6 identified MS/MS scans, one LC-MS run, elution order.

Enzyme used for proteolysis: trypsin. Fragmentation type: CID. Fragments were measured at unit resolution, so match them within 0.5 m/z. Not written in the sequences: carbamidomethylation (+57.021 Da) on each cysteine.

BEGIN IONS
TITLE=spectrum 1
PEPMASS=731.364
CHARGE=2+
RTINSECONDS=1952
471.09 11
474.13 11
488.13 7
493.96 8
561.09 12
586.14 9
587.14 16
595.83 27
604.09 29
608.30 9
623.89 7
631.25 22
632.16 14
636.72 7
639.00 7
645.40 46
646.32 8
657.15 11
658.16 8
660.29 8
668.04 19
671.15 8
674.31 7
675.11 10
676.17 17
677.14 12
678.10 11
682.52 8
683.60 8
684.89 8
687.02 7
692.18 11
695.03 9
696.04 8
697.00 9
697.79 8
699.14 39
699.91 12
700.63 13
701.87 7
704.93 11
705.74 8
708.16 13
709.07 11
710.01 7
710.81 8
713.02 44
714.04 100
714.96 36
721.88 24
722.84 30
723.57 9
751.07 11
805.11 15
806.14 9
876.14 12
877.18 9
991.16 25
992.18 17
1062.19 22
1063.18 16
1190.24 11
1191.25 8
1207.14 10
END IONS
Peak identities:
474.13	y4
561.09	y5
676.17	y6
805.11	y7
876.14	y8
991.16	y9
1062.19	y10
1190.24	y11
595.83	y11^2
645.40	y12^2
471.09	b5
586.14	b6
657.15	b7
639.00	b7-H2O
806.14	y7 13C
992.18	y9 13C
1063.18	y10 13C
1191.25	y11 13C
Match: TAVQADAEDSSIVR
Confidence: 99%
Competing matches: nothing close
Molecular formula: C59H100N18O25

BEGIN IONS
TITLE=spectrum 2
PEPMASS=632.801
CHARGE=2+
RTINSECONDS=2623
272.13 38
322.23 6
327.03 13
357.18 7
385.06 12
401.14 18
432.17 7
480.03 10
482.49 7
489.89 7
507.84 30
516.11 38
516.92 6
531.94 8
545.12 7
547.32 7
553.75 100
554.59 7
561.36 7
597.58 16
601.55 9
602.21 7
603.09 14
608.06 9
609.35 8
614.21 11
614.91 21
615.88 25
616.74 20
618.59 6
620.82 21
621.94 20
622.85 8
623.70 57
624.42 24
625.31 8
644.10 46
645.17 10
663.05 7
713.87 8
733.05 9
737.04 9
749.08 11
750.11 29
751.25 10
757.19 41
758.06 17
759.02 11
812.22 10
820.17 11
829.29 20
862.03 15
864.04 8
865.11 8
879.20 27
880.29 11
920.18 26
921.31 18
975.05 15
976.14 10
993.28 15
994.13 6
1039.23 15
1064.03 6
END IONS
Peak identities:
272.13	y2
401.14	y3
516.11	y4
644.10	y5
757.19	y6
920.18	y7
553.75	y8^2
507.84	b4
749.08	b6
864.04	b7
993.28	b8
327.03	b3-H2O
489.89	b4-H2O
603.09	b5-H2O
480.03	a4
623.70	prec-H2O^2
516.92	y4 13C
645.17	y5 13C
758.06	y6 13C
921.31	y7 13C
994.13	b8 13C
Match: ASWYIQDEPR
Confidence: 99%
Competing matches: nothing close
Molecular formula: C57H81N15O18

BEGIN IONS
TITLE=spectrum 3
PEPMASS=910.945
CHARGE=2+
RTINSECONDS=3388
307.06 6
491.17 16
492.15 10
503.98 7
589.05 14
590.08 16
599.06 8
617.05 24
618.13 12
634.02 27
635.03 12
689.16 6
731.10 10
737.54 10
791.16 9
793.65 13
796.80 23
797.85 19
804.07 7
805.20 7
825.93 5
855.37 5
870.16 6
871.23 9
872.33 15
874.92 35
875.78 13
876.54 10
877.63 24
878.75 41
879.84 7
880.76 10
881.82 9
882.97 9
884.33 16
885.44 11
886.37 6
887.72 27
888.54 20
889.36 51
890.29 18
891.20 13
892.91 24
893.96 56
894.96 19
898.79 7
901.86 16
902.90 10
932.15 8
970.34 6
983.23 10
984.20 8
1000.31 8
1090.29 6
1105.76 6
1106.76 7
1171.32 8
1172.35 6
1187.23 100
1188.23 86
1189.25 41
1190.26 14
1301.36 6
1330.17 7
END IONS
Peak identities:
307.06	y2
491.17	y4
590.08	y5
689.16	y6
804.07	y7
932.15	y8
1090.29	y10
1187.23	y11
793.65	y15^2
634.02	b6
731.10	b7
889.36	b9
503.98	b5-NH3
617.05	b6-NH3
871.23	b9-H2O
1000.31	b10-NH3
901.86	prec-H2O^2
618.13	b6-NH3 13C
635.03	b6 13C
890.29	b9 13C
1188.23	y11 13C
Match: YAGDNLPSAQDVVALCK
Confidence: 99%
Competing matches: nothing close
Molecular formula: C78H125N21O27S

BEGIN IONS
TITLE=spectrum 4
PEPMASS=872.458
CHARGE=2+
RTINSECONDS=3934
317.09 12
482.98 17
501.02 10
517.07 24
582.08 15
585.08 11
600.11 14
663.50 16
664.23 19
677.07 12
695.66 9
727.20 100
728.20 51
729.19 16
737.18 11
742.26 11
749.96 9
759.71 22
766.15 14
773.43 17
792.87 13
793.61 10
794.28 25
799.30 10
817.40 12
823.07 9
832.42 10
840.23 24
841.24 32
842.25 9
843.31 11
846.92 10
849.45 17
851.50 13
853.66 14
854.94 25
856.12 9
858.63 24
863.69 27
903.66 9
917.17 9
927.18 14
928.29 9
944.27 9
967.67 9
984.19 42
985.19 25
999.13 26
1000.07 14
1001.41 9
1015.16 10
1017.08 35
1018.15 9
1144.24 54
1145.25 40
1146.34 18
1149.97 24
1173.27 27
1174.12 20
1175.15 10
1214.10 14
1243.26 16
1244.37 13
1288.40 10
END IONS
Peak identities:
317.09	y3
517.07	y5
727.20	y7
840.23	y8
927.18	y9
984.19	y10
1144.24	y11
1243.26	y12
501.02	b6
600.11	b7
1017.08	b11
482.98	b6-H2O
582.08	b7-H2O
999.13	b11-H2O
728.20	y7 13C
928.29	y9 13C
985.19	y10 13C
1000.07	b11-H2O 13C
1018.15	b11 13C
1145.25	y11 13C
1244.37	y12 13C
Match: TGGLGDVCGSLPISLAAR
Confidence: 99%
Competing matches: nothing close
Molecular formula: C73H126N22O25S

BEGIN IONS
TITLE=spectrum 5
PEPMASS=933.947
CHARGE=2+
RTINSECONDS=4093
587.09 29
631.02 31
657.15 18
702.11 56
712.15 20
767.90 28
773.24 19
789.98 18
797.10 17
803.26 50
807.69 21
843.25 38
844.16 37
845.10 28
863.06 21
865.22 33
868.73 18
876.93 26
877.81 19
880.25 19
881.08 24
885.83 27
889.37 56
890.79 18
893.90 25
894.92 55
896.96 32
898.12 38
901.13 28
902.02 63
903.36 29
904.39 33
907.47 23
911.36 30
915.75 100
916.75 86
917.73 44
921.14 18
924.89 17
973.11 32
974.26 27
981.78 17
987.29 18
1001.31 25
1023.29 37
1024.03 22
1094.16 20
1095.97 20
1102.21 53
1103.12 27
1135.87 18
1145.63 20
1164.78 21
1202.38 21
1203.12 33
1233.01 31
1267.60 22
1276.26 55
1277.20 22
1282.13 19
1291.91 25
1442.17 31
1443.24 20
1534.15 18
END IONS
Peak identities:
587.09	y5
702.11	y6
865.22	y7
1023.29	y9
767.90	y14^2
803.26	y15^2
876.93	y16^2
924.89	prec-H2O^2
Match: NFAGPEDLSAYDGLELR
Confidence: 90%
Competing matches: nothing close
Molecular formula: C82H123N21O29

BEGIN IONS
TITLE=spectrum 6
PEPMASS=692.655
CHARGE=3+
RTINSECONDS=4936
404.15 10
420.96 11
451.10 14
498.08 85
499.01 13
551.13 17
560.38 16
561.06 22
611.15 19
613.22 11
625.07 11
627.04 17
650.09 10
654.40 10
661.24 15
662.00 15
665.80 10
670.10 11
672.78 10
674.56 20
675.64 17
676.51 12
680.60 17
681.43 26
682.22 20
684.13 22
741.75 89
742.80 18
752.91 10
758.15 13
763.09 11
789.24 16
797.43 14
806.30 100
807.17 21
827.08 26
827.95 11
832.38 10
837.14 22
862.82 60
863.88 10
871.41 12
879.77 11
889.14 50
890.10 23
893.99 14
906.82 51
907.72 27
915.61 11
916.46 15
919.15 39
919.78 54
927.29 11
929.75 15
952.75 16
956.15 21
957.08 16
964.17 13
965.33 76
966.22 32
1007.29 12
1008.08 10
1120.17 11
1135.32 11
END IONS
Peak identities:
404.15	y4
551.13	y5
827.08	y7
956.15	y8
650.09	b6
893.99	b8
1007.29	b9
1120.17	b10
625.07	b11^2
763.09	b13^2
965.33	b17^2
906.82	b16-H2O^2
827.95	y7 13C
957.08	y8 13C
Match: ATGQEYDELLEEFM[+15.9949]SAVK
Confidence: 90%
Competing matches: nothing close
Molecular formula: C90H138N20O34S